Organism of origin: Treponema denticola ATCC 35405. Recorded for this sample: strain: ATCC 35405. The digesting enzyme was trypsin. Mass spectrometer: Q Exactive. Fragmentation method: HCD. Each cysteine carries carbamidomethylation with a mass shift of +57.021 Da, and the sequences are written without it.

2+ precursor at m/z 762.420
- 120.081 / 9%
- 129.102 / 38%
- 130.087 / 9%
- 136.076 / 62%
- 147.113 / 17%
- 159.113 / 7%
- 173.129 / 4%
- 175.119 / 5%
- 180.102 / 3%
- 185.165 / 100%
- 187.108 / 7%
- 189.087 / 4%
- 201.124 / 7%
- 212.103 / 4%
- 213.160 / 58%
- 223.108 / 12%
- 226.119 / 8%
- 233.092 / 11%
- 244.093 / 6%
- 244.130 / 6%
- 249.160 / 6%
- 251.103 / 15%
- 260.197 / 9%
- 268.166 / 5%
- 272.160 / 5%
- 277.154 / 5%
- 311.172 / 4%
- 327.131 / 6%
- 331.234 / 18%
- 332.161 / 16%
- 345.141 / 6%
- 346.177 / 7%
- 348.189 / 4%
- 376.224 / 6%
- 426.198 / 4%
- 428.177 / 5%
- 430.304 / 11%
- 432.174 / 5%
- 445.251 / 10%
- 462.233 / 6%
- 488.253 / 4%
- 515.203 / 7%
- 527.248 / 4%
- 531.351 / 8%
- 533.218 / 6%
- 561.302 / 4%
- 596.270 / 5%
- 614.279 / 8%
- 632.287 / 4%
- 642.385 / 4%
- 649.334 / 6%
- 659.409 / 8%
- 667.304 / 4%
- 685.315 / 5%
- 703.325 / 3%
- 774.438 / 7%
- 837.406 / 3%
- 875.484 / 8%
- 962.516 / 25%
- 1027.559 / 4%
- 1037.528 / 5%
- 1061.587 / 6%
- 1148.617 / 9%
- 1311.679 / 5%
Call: VIYSVSTDQTVALK
Chance of being right: 0.99
PTMs: none | Explained intensity: 75% | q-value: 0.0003 | Measured neutral mass: 1522.825 Da | Order not shown by the fragments: V1-I2
Peak assignments:
185.165 → a2+
136.076 → imm. Y
213.160 → b2+
129.102 → y1-H2O+
962.516 → y9+
331.234 → y3+
147.113 → y1+
251.103 → internal-YS
223.108 → internal-YS-CO
233.092 → internal-YS-H2O
430.304 → y4+
1148.617 → y11+
130.087 → y1-NH3+
260.197 → y2+
531.351 → y5+
875.484 → y8+
659.409 → y6+
187.108 → internal-SV
159.113 → internal-SV-CO
774.438 → y7+
201.124 → internal-TV
1061.587 → y10+
376.224 → b3+
345.141 → internal-TDQ
249.160 → internal-IY-CO
327.131 → internal-TDQ-H2O
244.093 → internal-DQ
1311.679 → y12+
277.154 → internal-IY
432.174 → internal-STDQ
272.160 → internal-TVA
642.385 → y6-NH3+
173.129 → internal-TV-CO
189.087 → internal-ST